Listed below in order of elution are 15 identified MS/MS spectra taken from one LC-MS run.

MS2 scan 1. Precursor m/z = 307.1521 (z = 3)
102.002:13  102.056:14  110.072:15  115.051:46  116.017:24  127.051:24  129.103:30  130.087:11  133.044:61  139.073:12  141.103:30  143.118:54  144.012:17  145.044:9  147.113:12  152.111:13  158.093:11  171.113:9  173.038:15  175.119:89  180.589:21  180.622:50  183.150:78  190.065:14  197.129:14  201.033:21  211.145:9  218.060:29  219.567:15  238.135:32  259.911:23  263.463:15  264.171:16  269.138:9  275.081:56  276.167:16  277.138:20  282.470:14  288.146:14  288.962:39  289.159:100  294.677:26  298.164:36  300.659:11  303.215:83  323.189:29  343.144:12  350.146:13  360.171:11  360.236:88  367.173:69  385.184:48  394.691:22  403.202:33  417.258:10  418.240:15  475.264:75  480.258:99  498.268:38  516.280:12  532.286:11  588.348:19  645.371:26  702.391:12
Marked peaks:
y1	175.119
y2	417.258
y3	532.286
y4	645.371
y4 2+	323.189
y5	702.391
b2	218.060
b3	275.081
y1-NH3	158.093
a1	133.044
a2	190.065
Rank 1: C[+57.0215]GGIDK[+114.0429]R
P(correct): 0.99
Could also be: none
Error: +0.3 ppm
Neutral mass: 918.434 Da
Order taken from the database: C1-G2

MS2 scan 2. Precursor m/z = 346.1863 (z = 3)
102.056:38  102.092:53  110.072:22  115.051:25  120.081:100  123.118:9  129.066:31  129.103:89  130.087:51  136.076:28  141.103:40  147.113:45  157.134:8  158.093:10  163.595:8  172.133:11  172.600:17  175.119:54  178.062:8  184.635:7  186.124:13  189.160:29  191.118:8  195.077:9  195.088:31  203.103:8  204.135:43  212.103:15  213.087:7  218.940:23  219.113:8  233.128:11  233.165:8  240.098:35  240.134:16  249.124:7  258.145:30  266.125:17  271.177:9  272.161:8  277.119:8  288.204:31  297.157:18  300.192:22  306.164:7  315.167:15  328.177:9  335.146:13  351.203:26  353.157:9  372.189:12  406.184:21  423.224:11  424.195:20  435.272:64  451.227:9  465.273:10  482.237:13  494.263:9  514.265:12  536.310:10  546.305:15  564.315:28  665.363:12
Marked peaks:
y1	175.119
y2	288.204
y3	435.272
y4	564.315
y5	665.363
b2	372.189
y1-NH3	158.093
y2-NH3	271.177
y4-H2O	546.305
immonium E	102.056
immonium F	120.081
Rank 1: K[+114.0429]ETEFLR
P(correct): 0.99
Could also be: none
Error: +2.1 ppm
Neutral mass: 1035.537 Da
Order taken from the database: K1-E2
Looks chimeric with: GHASAPYFGK, 3+, precursor 345.51. Ions: y1 147.113, b2 195.088, y2 204.135, b3 266.125, y3 351.203, b4 353.157, b5 424.195, y4 514.265

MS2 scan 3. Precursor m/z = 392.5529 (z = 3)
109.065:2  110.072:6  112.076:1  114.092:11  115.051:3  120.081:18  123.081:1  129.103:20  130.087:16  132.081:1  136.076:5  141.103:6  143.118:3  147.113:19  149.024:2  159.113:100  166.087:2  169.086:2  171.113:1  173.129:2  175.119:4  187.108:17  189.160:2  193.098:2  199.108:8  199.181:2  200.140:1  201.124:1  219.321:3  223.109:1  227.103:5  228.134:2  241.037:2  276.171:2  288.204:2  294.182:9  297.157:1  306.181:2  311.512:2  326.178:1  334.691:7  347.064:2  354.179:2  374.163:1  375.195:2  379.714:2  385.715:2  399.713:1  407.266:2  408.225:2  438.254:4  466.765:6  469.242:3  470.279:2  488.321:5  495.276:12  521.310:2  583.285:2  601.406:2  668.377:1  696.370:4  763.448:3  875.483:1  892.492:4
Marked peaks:
y1	147.113
y2	294.182
y3	407.266
y4	521.310
y5	763.448
y6	892.492
y7 2+	495.276
b2	187.108
y1-H2O	129.103
y1-NH3	130.087
y2-H2O	276.171
a2	159.113
int PE-CO	199.108
int NL-CO	200.140
int PE	227.103
int NL	228.134
int PEK[+114.0429]	469.242
int PEK[+114.0429]N	583.285
int PEK[+114.0429]NL	696.370
immonium F	120.081
Rank 1: SVPEK[+114.0429]NLFK
P(correct): 0.99
Could also be: none
Error: +1.9 ppm
Neutral mass: 1174.637 Da
Order taken from the database: S1-V2

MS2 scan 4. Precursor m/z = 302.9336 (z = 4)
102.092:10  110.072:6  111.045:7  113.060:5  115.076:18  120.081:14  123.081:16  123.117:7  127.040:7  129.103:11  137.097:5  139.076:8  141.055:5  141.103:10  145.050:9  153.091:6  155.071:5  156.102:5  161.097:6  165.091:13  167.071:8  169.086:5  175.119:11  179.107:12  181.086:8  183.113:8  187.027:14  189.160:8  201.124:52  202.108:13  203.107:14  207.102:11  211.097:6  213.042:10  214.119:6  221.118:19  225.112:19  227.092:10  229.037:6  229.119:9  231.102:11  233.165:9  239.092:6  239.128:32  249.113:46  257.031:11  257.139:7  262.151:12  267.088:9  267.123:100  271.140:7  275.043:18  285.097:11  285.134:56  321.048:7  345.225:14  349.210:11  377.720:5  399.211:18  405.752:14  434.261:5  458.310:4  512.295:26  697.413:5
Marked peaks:
y1	175.119
y2	262.151
y3	399.211
y4	512.295
y5 2+	377.720
y6 2+	434.261
b2	229.119
a2	201.124
immonium H	110.072
Rank 1: LDILK[+114.0429]IHSR
P(correct): 0.99
Could also be: none
Error: +1.3 ppm
Neutral mass: 1207.705 Da
Order taken from the database: L1-D2

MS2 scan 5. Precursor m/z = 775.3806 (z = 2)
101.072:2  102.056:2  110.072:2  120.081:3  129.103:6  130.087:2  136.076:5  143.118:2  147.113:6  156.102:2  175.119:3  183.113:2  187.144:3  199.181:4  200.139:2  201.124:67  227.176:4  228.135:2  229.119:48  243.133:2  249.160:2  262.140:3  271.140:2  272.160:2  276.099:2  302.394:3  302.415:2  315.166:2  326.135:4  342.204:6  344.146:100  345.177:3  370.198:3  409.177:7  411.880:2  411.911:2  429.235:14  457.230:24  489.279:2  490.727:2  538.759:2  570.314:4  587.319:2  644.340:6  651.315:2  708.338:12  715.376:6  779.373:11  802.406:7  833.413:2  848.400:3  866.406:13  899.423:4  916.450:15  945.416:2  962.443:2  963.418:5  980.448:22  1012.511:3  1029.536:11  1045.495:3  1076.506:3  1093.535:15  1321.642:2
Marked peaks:
y1	147.113
y2	262.140
y3	409.177
y4	651.315
y5	708.338
y6	779.373
y7	866.406
y8	980.448
y8 2+	490.727
y9	1093.535
y11	1321.642
b2	229.119
b3	344.146
b4	457.230
b5	570.314
y1-H2O	129.103
y1-NH3	130.087
y3-CH4SO	345.177
y4-CH4SO	587.319
y5-CH4SO	644.340
y6-CH4SO	715.376
y7-CH4SO	802.406
y7-H2O	848.400
y8-CH4SO	916.450
y8-H2O	962.443
y8-NH3	963.418
y9-CH4SO	1029.536
y9-NH3	1076.506
y9-NH3 2+	538.759
b3-H2O	326.135
a2	201.124
a4	429.235
int IL-CO	199.181
int LN-CO	200.139
int IL	227.176
int LN	228.135
int LNS	315.166
int IDI	342.204
Rank 1: DIDILNSAGK[+114.0429]M[+15.9949]DK
P(correct): 0.99
Could also be: none
Error: +0.8 ppm
Neutral mass: 1548.747 Da
Order taken from the database: D1-I2

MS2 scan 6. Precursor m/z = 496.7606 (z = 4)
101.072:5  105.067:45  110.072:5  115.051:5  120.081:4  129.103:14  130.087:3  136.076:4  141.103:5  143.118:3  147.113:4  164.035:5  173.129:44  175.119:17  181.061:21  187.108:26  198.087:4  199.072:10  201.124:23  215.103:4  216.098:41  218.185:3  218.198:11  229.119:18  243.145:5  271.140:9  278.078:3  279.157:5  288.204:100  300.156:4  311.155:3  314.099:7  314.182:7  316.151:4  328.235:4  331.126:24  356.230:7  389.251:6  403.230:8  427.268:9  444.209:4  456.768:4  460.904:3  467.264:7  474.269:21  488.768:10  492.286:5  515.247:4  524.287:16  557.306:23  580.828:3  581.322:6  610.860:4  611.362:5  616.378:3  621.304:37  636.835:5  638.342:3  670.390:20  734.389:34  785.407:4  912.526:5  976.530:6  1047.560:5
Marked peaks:
y1	147.113
y2	389.251
y4	616.378
y10 2+	610.860
y13 2+	785.407
b2	201.124
b3	316.151
y1-H2O	129.103
y1-NH3	130.087
a2	173.129
immonium H	110.072
y10 2+ isotope	611.362
Rank 1: TVDVSDM[+15.9949]GPSHIINIK[+114.0429]K
P(correct): 0.90
Could also be: none
Error: +1.9 ppm
Neutral mass: 1983.013 Da
Order taken from the database: T1-V2, S5-M7, G8-I13, N14-I15

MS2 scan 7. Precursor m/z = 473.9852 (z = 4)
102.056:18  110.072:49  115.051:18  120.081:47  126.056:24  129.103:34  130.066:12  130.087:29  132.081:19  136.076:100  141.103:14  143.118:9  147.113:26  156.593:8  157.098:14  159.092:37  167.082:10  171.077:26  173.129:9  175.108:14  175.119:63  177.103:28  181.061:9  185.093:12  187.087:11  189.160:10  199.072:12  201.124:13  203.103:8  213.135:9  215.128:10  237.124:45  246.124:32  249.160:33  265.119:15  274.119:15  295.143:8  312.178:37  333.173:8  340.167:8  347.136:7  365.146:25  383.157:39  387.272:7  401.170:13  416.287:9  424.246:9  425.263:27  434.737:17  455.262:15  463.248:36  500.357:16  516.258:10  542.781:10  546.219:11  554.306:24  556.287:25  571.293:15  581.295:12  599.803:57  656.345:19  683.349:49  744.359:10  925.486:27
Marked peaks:
y1	175.119
y2	312.178
y2 2+	156.593
y3	425.263
y3 2+	213.135
y4	554.306
y5	683.349
y6	925.486
y6 2+	463.248
y7 2+	556.287
y8 2+	599.803
y9 2+	656.345
y5-H2O 2+	333.173
b2-H2O	199.072
b4-H2O	401.170
a1	102.056
int IS-CO	173.129
int TT-CO	175.108
int TT-H2O	185.093
int IS	201.124
int TT	203.103
int TY-CO	237.124
int SW-CO	246.124
int TY	265.119
int SW	274.119
int SWK[+114.0429]	516.258
immonium H	110.072
immonium Y	136.076
immonium W	159.092
Rank 1: ESTTYISWK[+114.0429]EELHR
P(correct): 0.99
Could also be: none
Error: +2.8 ppm
Neutral mass: 1891.912 Da
Order taken from the database: E1-Y5

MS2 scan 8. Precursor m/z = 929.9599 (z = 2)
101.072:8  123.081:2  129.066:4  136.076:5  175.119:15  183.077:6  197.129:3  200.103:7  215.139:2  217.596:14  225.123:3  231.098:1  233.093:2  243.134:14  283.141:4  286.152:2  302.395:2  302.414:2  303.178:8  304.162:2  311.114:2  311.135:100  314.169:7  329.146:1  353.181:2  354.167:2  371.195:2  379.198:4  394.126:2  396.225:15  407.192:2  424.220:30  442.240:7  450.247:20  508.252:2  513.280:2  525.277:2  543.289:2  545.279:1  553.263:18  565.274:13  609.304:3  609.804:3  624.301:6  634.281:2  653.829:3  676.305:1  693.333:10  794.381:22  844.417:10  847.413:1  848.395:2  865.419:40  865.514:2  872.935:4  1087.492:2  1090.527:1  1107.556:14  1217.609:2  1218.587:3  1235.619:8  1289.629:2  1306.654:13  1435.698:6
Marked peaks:
y1	175.119
y2	303.178
y3	450.247
y4	565.274
y5	693.333
y6	794.381
y7	865.419
y8	1107.556
y9	1235.619
y10	1306.654
y10 2+	653.829
y11	1435.698
b2	183.077
b3	311.135
b4	424.220
b5	553.263
b6	624.301
y2-NH3	286.152
y5-NH3	676.305
y7-H2O	847.413
y7-NH3	848.395
y8-NH3	1090.527
y8-H2O 2+	545.279
y9-H2O	1217.609
y9-NH3	1218.587
y9-H2O 2+	609.304
y9-NH3 2+	609.804
y10-NH3	1289.629
b4-NH3	407.192
a3	283.141
a4	396.225
int AQ	200.103
int LE-CO	215.139
int LE-H2O	225.123
int LE	243.134
int EAQ	329.146
int QLE-H2O	353.181
int QLE	371.195
int AQK[+114.0429]	442.240
int AQK[+114.0429]A	513.280
int QK[+114.0429]AT	543.289
immonium Q	101.072
Rank 1: [-17.0265]-QAQLEAQK[+114.0429]ATQDFQR
P(correct): 0.99
Could also be: none
Error: +4.5 ppm
Neutral mass: 1857.905 Da
Order taken from the database: Q1-A2

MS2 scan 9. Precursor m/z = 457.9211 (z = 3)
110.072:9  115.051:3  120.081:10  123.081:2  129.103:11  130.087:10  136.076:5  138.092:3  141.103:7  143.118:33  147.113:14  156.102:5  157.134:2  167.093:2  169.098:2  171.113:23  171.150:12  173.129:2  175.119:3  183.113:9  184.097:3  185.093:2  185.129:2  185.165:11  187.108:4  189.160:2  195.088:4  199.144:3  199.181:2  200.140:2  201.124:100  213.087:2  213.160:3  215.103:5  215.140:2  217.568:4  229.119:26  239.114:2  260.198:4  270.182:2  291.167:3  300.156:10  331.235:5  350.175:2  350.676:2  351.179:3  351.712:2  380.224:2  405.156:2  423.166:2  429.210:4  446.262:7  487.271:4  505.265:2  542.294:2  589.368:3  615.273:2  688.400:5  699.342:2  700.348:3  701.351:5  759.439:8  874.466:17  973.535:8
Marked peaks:
y1	147.113
y2	260.198
y3	331.235
y4	446.262
y5	688.400
y6	759.439
y6 2+	380.224
y7	874.466
y8	973.535
y8 2+	487.271
b2	229.119
b3	300.156
y1-H2O	129.103
y1-NH3	130.087
a2	201.124
int AV-CO	143.118
int LA-CO	157.134
int AV	171.113
int VV-CO	171.150
int LA	185.129
int VD-CO	187.108
int VV	199.144
int VD	215.103
int AVV	270.182
int DAK[+114.0429]	429.210
int K[+114.0429]DAI	542.294
Rank 1: DLAVVDAK[+114.0429]DAIK
P(correct): 0.99
Could also be: none
Error: +0.7 ppm
Neutral mass: 1370.741 Da
Order taken from the database: D1-L2

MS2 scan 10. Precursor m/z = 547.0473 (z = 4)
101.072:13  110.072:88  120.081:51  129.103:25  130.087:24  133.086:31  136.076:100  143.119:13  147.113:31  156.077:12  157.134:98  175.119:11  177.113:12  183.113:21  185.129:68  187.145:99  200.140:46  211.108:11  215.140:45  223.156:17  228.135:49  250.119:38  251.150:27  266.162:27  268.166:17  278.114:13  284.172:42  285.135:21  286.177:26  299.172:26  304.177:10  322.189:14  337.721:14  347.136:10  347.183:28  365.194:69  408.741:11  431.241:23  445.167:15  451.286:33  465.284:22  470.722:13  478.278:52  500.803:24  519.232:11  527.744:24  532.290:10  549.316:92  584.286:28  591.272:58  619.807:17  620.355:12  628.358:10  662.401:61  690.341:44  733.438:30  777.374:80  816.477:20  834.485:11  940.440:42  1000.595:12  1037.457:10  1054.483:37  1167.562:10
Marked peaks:
y1	147.113
y2	284.172
y3	431.241
y4	591.272
y5	690.341
y6	777.374
y7	940.440
y7 2+	470.722
y8	1054.483
y8 2+	527.744
y9	1167.562
y9 2+	584.286
y10 2+	619.807
b2	228.135
b3	365.194
b4	478.278
b5	549.316
b6	662.401
b7	733.438
b8	834.485
y1-H2O	129.103
y1-NH3	130.087
y2-H2O	266.162
y8-NH3	1037.457
y8-NH3 2+	519.232
b2-NH3	211.108
b3-H2O	347.183
b5-NH3	532.290
b8-H2O	816.477
b8-H2O 2+	408.741
b9-H2O 2+	465.284
b10-H2O	1000.595
b10-H2O 2+	500.803
a2	200.140
int IA-CO	157.134
int IA	185.129
int TL-CO	187.145
int TL	215.140
int IH-CO	223.156
int NY-CO	250.119
int IH	251.150
int LAT-H2O	268.166
int NY	278.114
int FH	285.135
int LAT	286.177
int ALN	299.172
int HIA	322.189
int SVC[+57.0215]	347.136
int C[+57.0215]FH	445.167
immonium H	110.072
immonium F	120.081
immonium Y	136.076
Rank 1: NIHIALATLALNYSVC[+57.0215]FHK
P(correct): 0.99
Could also be: none
Error: +4.0 ppm
Neutral mass: 2184.160 Da
Order taken from the database: N1-I2

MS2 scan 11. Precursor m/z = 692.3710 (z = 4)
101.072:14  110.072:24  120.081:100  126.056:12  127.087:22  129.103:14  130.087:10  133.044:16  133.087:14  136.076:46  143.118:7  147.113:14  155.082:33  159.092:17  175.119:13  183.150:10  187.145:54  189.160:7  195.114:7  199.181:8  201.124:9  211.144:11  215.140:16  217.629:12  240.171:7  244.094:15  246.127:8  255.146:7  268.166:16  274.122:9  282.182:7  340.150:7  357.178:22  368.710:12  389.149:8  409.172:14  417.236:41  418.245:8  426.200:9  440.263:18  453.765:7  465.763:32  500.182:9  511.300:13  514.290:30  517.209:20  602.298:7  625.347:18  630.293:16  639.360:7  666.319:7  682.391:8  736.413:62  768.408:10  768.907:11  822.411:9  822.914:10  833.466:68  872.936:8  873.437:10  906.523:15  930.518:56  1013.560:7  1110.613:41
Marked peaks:
y1	175.119
y4	440.263
y5	511.300
y6	639.360
y7	736.413
y7 2+	368.710
y8	833.466
y8 2+	417.236
y9	930.518
y9 2+	465.763
y10 2+	514.290
b2	244.094
b3	357.178
b4	517.209
b5	630.293
b14 2+	768.408
y2-NH3	255.146
b3-NH3	340.150
b4-NH3	500.182
a1	101.072
a5	602.298
int GP-CO	127.087
int GP	155.082
int LP-CO	183.150
int PP	195.114
int LP	211.144
int LC[+57.0215]-CO	246.127
int LC[+57.0215]	274.122
int PLA	282.182
int DLC[+57.0215]	389.149
int PPPPHV	625.347
immonium H	110.072
immonium F	120.081
immonium C(cam)	133.044
b14 2+ isotope	768.907
Rank 1: QDLC[+57.0215]LPPPPHVPLAFGPPPPQAPAPR
P(correct): 0.99
Could also be: none
Error: +2.6 ppm
Neutral mass: 2765.455 Da
Order taken from the database: Q1-D2, P6-A14, F15-G16, P23-P25

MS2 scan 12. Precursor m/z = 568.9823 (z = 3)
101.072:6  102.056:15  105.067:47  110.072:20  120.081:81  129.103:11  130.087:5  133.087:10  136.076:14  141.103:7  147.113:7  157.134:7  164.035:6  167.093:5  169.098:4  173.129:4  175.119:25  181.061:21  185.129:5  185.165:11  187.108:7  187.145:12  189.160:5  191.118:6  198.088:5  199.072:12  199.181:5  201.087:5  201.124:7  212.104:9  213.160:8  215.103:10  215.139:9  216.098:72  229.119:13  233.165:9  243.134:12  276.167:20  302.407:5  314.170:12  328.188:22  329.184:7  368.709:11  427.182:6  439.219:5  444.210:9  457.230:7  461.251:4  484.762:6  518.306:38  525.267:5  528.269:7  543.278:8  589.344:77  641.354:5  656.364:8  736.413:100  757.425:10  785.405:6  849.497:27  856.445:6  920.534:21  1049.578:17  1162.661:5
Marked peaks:
y1	175.119
y2	276.167
y3	518.306
y4	589.344
y5	736.413
y5 2+	368.709
y6	849.497
y7	920.534
y8	1049.578
y9	1162.661
b2	216.098
b3	329.184
b4	444.210
b5	543.278
b6	656.364
b7	785.405
b8	856.445
b2-H2O	198.088
b2-NH3	199.072
b4-NH3	427.182
b5-H2O	525.267
int AL-CO	157.134
int AL	185.129
int VL-CO	185.165
int DV-CO	187.108
int EA	201.087
int LD-CO	201.124
int VL	213.160
int DV	215.103
int LE-CO	215.139
int LD	229.119
int LE	243.134
int LEA	314.170
int LDV	328.188
int DVLE	457.230
int FAK[+114.0429]	461.251
immonium Q	101.072
immonium E	102.056
immonium F	120.081
Rank 1: SQLDVLEALFAK[+114.0429]TR
P(correct): 0.99
Could also be: none
Error: +2.6 ppm
Neutral mass: 1703.925 Da
Order taken from the database: S1-Q2

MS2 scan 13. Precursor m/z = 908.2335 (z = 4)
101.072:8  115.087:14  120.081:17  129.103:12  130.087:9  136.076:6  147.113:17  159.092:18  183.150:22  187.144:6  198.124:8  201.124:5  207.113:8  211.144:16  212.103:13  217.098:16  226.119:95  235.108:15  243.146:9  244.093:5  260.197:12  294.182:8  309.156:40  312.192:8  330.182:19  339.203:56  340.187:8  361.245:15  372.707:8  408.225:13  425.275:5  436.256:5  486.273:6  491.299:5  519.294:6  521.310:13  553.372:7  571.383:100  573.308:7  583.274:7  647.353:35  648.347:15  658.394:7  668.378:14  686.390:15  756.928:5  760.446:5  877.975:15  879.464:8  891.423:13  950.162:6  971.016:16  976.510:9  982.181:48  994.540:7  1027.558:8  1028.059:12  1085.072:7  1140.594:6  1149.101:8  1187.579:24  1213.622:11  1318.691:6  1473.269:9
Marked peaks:
y1	147.113
y2	260.197
y3	361.245
y5	571.383
y12 2+	756.928
y14 2+	877.975
y15 2+	971.016
y16 2+	1027.558
y17 2+	1085.072
y18 2+	1149.101
y19 2+	1213.622
y21 2+	1318.691
y21 3+	879.464
b2	235.108
b5	573.308
b6	686.390
b9	994.540
b24 3+	982.181
y1-H2O	129.103
y1-NH3	130.087
y5-H2O	553.372
y18-NH3 2+	1140.594
b2-H2O	217.098
b3-H2O	330.182
b6-H2O	668.378
a2	207.113
a6	658.394
int LP-CO	183.150
int PQ-CO	198.124
int SL	201.124
int LP	211.144
int PN	212.103
int PQ	226.119
int QD	244.093
int PLT-H2O	294.182
int PPN	309.156
int PLT	312.192
int LPQ	339.203
int PLE	340.187
int PLTL	425.275
int PQLP	436.256
int PPNPL	519.294
int PLEQD	583.274
int PQLPPN	647.353
immonium Q	101.072
immonium F	120.081
immonium W	159.092
y16 2+ isotope	1028.059
Rank 1: FSLPQLPPNPLEQDLWNQAK[+114.0429]EDRIDPLTLK
P(correct): 0.99
Could also be: none
Error: +4.4 ppm
Neutral mass: 3628.905 Da
Order taken from the database: F1-S2, L3-Q5, P7-N9, P10-L11, N17-Q18, A19-I24, P26-L27

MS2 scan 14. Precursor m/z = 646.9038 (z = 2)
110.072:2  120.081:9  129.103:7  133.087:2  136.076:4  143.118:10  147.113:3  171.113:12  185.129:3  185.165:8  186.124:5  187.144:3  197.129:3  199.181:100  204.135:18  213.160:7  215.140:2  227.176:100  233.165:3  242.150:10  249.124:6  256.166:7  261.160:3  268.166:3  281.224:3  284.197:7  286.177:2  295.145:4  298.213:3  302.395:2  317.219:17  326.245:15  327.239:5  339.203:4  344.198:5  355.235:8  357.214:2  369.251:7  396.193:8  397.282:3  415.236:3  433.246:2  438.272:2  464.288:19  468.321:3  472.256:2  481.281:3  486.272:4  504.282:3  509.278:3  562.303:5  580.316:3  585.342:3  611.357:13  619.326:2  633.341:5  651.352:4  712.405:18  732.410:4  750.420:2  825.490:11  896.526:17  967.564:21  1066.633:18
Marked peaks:
y1	147.113
y2	204.135
y3	317.219
y4	464.288
y5	611.357
y6	712.405
y7	825.490
y8	896.526
y9	967.564
y10	1066.633
b2	227.176
b3	326.245
b4	397.282
b5	468.321
y1-H2O	129.103
y2-H2O	186.124
a2	199.181
int VA-CO	143.118
int VA	171.113
int AL	185.129
int LV-CO	185.165
int LT-CO	187.144
int LT-H2O	197.129
int LV	213.160
int LT	215.140
int FL-CO	233.165
int VAA	242.150
int TF	249.124
int AAL	256.166
int FL	261.160
int ALT-H2O	268.166
int LVA	284.197
int ALT	286.177
int FF	295.145
int LVAA	355.235
int AALT	357.214
int TFF	396.193
int ALTF	433.246
int LTFF	509.278
immonium F	120.081
Rank 1: ILVAALTFFLGK
P(correct): 0.99
Could also be: none
Error: +2.0 ppm
Neutral mass: 1291.793 Da
Order taken from the database: none

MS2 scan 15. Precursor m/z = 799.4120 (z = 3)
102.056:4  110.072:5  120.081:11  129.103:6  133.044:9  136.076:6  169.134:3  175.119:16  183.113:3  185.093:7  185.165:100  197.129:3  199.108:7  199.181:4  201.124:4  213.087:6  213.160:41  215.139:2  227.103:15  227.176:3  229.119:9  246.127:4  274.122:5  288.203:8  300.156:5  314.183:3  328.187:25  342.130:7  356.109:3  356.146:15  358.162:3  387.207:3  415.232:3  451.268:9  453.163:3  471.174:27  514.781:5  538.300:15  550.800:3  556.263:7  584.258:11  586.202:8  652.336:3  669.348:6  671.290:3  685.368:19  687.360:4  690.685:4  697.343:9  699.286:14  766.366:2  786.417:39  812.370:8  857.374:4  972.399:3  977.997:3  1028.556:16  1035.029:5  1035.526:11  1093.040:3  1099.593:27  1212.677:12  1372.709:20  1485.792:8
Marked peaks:
y1	175.119
y2	288.203
y3	451.268
y4	538.300
y5	685.368
y6	786.417
y7	1028.556
y7 2+	514.781
y8	1099.593
y9	1212.677
y10	1372.709
y11	1485.792
y16 2+	1035.029
b2	213.160
b3	328.187
a2	185.165
int DP-CO	185.093
int PE-CO	199.108
int LL-CO	199.181
int LD-CO	201.124
int DP	213.087
int PE	227.103
int LL	227.176
int LD	229.119
int LC[+57.0215]-CO	246.127
int LC[+57.0215]	274.122
int AK[+114.0429]	314.183
int DPE	342.130
int PEE	356.146
int EDL	358.162
int LLC[+57.0215]	387.207
int AK[+114.0429]T	415.232
int DPEE	471.174
int PEEDL	584.258
int PEEDLL	697.343
immonium E	102.056
immonium F	120.081
immonium C(cam)	133.044
immonium Y	136.076
y16 2+ isotope	1035.526
Rank 1: VLDPEEDLLC[+57.0215]IAK[+114.0429]TFSYLR
P(correct): 0.99
Could also be: none
Error: +2.0 ppm
Neutral mass: 2395.214 Da
Order taken from the database: V1-L2, P4-L8

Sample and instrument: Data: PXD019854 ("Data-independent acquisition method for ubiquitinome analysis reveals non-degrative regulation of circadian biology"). Species of origin: Homo sapiens. The study develops a data-independent acquisition workflow for antibody-enriched diGly (ubiquitin remnant) peptides and applies it to TNF signaling and the circadian ubiquitinome in human cell lines. Sample conditions: strain: U2OS; material: cells; treatment: MG132 (proteasome inhibitor); dose: 10 µM; time: 4 h; medium: DMEM with 10% fetal bovine serum; extract: diGly (K-ε-GG) antibody enrichment; fraction: pool P2. The sample was digested using trypsin. Spectra were recorded on Q Exactive using HCD fragmentation.